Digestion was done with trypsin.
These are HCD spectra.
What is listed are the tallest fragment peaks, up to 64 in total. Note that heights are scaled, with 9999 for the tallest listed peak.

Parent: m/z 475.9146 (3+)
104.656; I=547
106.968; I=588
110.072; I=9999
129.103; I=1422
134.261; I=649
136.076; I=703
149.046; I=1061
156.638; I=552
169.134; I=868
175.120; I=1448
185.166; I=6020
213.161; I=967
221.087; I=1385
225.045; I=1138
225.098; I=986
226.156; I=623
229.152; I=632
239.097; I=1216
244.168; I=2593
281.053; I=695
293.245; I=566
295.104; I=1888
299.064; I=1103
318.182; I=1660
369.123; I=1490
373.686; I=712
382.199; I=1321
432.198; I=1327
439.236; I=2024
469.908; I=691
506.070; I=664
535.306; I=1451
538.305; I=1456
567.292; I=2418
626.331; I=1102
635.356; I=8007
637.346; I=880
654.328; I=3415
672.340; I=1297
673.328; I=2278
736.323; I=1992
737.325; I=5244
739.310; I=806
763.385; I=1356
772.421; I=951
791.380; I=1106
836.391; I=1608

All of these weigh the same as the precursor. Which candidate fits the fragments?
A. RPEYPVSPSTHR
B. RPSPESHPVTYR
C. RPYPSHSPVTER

B, that is, RPSPESHPVTYR. Matching the b and y ions to the spectrum gives 1 for A, 9 for B and 1 for C.

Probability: 0.99
Fragment annotation: immonium H 110.072, immonium Y 136.076, y1 175.120, internal-SH 225.098, y5²⁺ 318.182, y3 439.236, prec-H2O³⁺ 469.908, y4 538.305, b5 567.292, a6 626.331, y5 635.356, b6 654.328, a7 763.385, y6 772.421, b7 791.380